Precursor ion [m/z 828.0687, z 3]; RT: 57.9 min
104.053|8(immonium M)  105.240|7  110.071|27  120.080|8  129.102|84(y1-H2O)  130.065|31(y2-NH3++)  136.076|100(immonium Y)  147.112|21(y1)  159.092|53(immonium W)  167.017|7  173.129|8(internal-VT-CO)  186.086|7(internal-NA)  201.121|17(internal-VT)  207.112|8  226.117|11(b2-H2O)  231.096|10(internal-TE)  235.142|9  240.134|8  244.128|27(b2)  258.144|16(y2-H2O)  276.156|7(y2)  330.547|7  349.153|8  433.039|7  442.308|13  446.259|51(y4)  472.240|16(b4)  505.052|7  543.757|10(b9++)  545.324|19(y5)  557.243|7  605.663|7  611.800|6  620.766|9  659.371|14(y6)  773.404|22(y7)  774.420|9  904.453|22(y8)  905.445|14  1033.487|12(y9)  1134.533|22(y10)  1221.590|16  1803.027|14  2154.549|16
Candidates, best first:
- KDIDKDWNAYVTEMNNVGIEK | almost certain
Formula: C108H168N28O37S; Error: -0.1 ppm; Backbone bonds with an ion: 12 of 20; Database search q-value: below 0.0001

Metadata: enzyme=trypsin. Measurements were performed with Q Exactive as the instrument.